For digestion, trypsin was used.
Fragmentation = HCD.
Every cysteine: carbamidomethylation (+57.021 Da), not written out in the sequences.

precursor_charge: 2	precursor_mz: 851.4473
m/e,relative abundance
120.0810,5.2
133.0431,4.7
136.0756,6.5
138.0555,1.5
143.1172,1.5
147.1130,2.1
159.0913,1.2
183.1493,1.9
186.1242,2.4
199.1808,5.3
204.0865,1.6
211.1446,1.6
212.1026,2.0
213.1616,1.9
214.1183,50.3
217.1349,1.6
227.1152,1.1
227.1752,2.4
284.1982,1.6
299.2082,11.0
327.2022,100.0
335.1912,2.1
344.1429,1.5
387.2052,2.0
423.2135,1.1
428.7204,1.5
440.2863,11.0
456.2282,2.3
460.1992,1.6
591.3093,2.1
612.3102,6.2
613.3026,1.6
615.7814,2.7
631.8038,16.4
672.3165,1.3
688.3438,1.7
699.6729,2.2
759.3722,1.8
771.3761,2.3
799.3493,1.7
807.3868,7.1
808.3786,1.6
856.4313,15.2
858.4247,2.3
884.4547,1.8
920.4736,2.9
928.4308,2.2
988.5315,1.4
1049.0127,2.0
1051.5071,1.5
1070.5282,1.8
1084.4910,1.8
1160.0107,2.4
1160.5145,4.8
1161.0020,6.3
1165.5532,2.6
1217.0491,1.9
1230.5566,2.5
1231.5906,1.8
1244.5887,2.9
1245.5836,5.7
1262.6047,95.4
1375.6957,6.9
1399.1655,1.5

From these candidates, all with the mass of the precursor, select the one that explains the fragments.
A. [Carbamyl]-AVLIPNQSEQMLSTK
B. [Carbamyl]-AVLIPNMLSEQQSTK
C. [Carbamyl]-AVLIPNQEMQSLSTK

B, peptide [Carbamyl]-AVLIPNMLSEQQSTK. Series b and y, matched ions: 11 for A, 14 for B and 11 for C.

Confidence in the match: 0.99
Ions assigned:
m/z 147.1130: y1
m/z 335.1912: y3
m/z 591.3093: y5
m/z 807.3868: y7
m/z 920.4736: y8
m/z 1051.5071: y9
m/z 1165.5532: y10
m/z 1262.6047: y11
m/z 631.8038: y11++
m/z 1375.6957: y12
m/z 688.3438: y12++
m/z 214.1183: b2
m/z 327.2022: b3
m/z 440.2863: b4
m/z 1244.5887: y11-H2O
m/z 1245.5836: y11-NH3
m/z 186.1242: a2
m/z 299.2082: a3
m/z 183.1493: int. IP-CO
m/z 199.1808: int. LI-CO
m/z 211.1446: int. IP
m/z 212.1026: int. PN
m/z 213.1616: int. VL
m/z 227.1752: int. LI
m/z 456.2282: int. IPNM